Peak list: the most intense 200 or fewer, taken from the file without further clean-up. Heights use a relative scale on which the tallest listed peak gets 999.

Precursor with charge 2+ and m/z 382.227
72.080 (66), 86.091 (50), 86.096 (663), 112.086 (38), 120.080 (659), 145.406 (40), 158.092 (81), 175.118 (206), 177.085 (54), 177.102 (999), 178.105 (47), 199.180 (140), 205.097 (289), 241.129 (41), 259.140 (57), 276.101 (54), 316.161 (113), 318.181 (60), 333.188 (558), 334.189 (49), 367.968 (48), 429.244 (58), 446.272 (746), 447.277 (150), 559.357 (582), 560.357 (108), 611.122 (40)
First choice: GFLLGTR (confident, 99%)
Mods: none
Formula: C35H58N10O9
Calculated monoisotopic mass: 762.4388 Da
Intensity explained: 91%
Bond coverage: 4 of 6
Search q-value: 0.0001
Peaks accounted for:
y1 +R 175.12
y3 +GT 333.19
y4 +L 446.27
y5 +L 559.36
b2 +GF 205.10
b3 +L 318.18
y1-NH3 158.09
y2-NH3 259.14
y3-NH3 316.16
y4-NH3 429.24
a2 177.10
imm(L/I) 86.10
imm(R-NH3) 112.09
imm(F) 120.08
a2 iso1 178.11
y3 iso1 334.19
y4 iso1 447.28
y5 iso1 560.36

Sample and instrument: Source organism: Arabidopsis thaliana. Protease for the digest: trypsin. For these measurements the instrument was Orbitrap Eclipse and fragmentation was done by HCD.